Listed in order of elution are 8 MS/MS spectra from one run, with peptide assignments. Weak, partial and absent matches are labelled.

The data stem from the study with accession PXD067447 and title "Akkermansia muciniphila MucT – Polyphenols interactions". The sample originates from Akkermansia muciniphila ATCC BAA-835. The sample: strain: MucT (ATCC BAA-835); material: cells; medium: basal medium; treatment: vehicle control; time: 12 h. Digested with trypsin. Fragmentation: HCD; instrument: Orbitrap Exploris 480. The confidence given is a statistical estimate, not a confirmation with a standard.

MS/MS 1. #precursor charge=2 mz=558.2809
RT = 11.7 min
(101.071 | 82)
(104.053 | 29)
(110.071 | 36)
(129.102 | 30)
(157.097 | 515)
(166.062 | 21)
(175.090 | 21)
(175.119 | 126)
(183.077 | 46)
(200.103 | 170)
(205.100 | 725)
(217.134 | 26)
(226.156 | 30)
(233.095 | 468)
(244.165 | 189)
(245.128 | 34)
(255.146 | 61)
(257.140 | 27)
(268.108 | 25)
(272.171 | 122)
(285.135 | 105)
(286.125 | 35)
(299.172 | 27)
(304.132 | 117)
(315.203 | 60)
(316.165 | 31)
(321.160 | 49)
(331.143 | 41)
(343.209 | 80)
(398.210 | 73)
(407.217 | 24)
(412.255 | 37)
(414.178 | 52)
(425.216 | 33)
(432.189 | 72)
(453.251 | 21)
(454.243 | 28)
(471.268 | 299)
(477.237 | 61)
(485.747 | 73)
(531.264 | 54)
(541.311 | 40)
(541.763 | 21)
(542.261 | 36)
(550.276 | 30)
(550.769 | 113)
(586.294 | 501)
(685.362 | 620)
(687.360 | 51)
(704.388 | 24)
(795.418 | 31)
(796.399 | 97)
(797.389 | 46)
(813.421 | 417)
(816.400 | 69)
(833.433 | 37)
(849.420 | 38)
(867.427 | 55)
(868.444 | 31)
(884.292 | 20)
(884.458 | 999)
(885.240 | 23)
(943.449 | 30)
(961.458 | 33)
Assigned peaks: none made
Peptide: no confident match
Measured neutral mass: 1114.547 Da

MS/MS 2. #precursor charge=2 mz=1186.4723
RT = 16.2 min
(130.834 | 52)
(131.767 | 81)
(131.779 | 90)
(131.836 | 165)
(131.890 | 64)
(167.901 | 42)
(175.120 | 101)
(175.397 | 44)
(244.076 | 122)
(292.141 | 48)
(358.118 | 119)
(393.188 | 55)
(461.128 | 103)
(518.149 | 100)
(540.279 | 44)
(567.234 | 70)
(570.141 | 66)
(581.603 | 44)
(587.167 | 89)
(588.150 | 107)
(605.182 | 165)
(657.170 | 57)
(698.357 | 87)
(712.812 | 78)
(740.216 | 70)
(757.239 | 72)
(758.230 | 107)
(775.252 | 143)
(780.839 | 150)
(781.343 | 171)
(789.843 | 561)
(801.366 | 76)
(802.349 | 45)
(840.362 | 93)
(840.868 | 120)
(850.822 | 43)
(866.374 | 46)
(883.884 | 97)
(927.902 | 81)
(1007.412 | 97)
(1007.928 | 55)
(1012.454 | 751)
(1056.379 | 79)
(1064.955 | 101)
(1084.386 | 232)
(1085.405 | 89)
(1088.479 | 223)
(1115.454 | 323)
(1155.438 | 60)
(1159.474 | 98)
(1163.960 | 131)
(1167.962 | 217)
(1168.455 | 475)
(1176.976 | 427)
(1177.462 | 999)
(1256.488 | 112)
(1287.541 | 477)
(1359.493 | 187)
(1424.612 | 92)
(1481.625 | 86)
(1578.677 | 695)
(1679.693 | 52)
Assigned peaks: none made
Peptide: unknown
Measured neutral mass: 2370.930 Da

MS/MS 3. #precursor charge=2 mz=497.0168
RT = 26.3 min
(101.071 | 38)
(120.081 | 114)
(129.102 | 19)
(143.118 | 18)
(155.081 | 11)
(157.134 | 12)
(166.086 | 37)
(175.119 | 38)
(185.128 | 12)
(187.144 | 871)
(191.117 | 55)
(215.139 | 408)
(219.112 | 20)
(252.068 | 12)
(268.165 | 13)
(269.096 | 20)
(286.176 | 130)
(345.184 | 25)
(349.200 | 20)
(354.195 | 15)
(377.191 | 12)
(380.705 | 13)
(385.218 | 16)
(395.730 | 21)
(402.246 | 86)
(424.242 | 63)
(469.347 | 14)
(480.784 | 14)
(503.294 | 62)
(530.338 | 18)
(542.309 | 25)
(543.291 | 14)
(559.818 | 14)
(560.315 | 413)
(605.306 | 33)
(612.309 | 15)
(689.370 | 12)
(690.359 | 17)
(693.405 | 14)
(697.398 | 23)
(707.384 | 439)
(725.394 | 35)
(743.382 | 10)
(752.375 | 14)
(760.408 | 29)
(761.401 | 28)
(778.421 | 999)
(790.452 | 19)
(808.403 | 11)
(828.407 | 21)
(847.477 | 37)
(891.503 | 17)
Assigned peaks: none made
Peptide: no reliable match
Measured neutral mass: 992.019 Da
Part of the spectrum fits: TLAFGTGGLR [z=2] - 175.119 y1, 215.139 b2, 286.176 b3, 402.246 y4, 503.294 y5, 560.315 y6, 707.384 y7, 778.421 y8, 891.503 y9

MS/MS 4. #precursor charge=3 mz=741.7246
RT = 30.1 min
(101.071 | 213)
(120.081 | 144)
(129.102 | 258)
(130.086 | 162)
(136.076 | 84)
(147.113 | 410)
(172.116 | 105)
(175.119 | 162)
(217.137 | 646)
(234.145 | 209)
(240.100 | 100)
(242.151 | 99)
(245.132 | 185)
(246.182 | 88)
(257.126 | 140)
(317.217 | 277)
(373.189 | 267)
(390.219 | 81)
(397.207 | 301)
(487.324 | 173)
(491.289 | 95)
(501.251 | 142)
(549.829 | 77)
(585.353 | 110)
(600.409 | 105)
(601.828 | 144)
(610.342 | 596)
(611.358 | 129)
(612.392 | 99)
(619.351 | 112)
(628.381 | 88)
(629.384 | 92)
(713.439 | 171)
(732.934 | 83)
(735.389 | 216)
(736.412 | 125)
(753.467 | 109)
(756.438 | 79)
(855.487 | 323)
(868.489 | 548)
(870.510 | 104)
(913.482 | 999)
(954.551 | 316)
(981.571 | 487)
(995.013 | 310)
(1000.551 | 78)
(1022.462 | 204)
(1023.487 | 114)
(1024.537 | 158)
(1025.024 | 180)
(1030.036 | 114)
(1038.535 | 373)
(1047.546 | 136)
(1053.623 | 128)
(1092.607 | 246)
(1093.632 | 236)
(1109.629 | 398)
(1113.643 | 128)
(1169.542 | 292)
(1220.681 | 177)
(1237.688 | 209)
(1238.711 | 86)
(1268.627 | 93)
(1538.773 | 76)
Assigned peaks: none made
Peptide: unknown
Measured neutral mass: 2222.152 Da

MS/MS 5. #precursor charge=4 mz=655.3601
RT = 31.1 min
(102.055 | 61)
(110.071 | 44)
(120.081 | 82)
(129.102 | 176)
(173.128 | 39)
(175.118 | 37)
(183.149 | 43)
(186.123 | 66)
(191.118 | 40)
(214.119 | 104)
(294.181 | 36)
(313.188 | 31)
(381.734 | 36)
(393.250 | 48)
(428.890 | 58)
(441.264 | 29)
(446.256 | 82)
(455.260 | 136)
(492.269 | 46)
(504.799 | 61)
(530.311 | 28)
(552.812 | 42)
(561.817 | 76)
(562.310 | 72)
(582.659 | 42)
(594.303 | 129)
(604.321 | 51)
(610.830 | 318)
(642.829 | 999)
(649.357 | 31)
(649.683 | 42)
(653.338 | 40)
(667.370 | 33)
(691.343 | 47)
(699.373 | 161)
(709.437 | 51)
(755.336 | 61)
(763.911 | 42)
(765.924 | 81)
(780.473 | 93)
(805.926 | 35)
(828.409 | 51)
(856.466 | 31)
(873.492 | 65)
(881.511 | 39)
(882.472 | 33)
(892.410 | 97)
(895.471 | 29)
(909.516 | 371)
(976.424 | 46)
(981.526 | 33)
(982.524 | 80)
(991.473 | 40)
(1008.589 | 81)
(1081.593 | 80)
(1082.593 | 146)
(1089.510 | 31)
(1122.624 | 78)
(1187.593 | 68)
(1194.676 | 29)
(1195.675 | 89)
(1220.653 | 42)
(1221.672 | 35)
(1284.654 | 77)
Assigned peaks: 102.055 imm(E), 110.071 imm(H), 120.081 imm(F), 175.118 y1, 186.123 internal VN-CO, 191.118 b3-NH3 2+, 214.119 internal VN, 294.181 internal PPV, 313.188 internal VNV, 381.734 b7-H2O 2+, 393.250 internal PPVV, 428.890 y12 3+, 446.256 b8-H2O 2+, 455.260 b8 2+, 504.799 b9 2+, 530.311 internal PPVVH, 552.812 b10-H2O 2+, 561.817 b10 2+, 594.303 y11 2+, 610.830 y12-CH4SO 2+, 642.829 y12 2+, 667.370 y13-CH4SO 2+, 699.373 y13 2+, 709.437 b6, 780.473 b7, 805.926 y15 2+, 828.409 y8-CH4SO, 892.410 y8, 909.516 b8, 991.473 y9, 1008.589 b9, 1122.624 b10, 1187.593 y11, 1220.653 y12-CH4SO, 1284.654 y12
Peptide: QLRPLTAEVNVLPPVVHGSAM[Oxidation]FAR, probability 0.98
PTMs: oxidation on M21
Chemical formula: C117H192N34O32S
Error: -1.9 ppm
Organism: Akkermansia muciniphila
Measured neutral mass: 2617.411 Da
Order not shown by the fragments: Q1-T6, P14-V15, H17-A23

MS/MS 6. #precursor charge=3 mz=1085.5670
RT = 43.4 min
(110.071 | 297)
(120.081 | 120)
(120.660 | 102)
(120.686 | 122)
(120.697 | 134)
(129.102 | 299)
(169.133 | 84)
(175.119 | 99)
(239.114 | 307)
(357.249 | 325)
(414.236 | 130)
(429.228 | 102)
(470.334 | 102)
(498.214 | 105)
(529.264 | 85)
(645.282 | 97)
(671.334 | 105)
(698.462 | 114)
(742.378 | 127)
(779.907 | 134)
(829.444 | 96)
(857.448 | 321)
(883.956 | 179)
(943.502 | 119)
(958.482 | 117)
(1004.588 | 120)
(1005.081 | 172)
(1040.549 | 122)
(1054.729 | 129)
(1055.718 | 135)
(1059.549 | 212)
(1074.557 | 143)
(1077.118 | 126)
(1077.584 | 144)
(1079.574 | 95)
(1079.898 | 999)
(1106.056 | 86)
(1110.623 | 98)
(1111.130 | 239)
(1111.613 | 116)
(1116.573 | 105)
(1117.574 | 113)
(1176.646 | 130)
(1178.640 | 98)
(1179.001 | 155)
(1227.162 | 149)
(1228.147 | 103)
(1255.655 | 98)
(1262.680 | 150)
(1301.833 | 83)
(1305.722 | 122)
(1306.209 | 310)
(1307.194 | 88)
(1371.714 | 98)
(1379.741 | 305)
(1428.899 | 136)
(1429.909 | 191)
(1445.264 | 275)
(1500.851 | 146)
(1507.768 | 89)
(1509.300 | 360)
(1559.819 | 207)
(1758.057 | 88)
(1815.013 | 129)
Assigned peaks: 110.071 imm(H), 120.081 imm(F), 175.119 y1, 239.114 b2, 498.214 b4, 645.282 b5, 1004.588 y17 2+, 1079.898 p-NH3 3+, 1110.623 y19 2+, 1111.130 y19 2+ M+1
Peptide: HTQMFSATMPDNIRQLAQTLLQKPETVR, probability 0.60; alternatively something else, probability 0.40
Measured neutral mass: 3253.679 Da
Probable co-eluting peptide: DAKVDAAAGAFVPFKLVLPLK [z=2] - 357.249 y3, 414.236 b4, 470.334 y4, 529.264 b5, 671.334 b7, 742.378 b8, 1116.573 b12, 1428.899 y13

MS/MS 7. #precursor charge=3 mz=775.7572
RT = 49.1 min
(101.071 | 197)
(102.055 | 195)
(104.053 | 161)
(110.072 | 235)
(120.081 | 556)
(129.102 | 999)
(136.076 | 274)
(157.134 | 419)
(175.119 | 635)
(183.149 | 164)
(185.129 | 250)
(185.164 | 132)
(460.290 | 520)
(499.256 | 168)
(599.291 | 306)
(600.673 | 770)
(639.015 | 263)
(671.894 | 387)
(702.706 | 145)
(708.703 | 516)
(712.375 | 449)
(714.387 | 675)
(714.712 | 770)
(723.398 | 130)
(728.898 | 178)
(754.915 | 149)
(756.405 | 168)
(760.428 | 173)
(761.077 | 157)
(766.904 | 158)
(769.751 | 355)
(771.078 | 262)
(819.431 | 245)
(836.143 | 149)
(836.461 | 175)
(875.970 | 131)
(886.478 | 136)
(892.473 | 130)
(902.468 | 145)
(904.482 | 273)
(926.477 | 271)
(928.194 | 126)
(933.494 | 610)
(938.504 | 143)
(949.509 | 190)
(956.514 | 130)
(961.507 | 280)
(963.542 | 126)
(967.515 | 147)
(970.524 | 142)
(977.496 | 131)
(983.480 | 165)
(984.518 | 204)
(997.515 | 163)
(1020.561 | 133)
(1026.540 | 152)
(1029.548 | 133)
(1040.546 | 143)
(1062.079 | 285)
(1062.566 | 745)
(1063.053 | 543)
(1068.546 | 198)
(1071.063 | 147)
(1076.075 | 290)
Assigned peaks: 102.055 imm(E), 157.134 a2, 175.119 y1, 185.129 b2, 460.290 y4, 671.894 y12 2+, 714.387 y6-NH3, 769.751 p-H2O 3+, 875.970 b16 2+, 933.494 b17 2+, 949.509 y17-NH3 2+, 983.480 b9, 1026.540 b19 2+, 1062.566 y19-NH3 2+, 1071.063 y19 2+, 1076.075 b20 2+
Peptide: ALPEDSVRDTVNAIIRDVSVR, probability 0.90
PTMs: none
Chemical formula: C98H169N31O34
Error: +2.1 ppm
Organism: Akkermansia muciniphila
Measured neutral mass: 2324.250 Da
Order not shown by the fragments: A1-L2, P3-D9, T10-R16, V18-S19

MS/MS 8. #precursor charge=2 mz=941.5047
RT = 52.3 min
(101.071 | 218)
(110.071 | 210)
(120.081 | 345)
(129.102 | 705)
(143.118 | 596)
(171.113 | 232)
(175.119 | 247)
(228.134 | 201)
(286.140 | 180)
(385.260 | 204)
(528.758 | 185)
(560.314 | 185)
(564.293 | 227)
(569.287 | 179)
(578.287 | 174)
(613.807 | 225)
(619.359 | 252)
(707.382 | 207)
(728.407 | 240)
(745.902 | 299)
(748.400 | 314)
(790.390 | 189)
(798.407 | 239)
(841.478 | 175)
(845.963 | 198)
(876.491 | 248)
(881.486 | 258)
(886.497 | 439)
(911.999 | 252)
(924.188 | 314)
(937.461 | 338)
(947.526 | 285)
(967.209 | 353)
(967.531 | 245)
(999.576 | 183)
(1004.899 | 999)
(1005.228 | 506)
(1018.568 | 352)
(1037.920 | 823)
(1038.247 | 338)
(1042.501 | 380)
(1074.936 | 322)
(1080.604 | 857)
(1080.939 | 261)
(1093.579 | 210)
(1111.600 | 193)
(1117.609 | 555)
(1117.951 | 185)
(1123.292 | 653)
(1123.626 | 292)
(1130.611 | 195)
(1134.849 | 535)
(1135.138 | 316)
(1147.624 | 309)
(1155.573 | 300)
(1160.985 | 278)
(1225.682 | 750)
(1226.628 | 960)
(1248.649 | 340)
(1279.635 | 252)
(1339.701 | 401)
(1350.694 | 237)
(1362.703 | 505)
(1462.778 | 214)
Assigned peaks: none made
Peptide: no confident match
Measured neutral mass: 1880.995 Da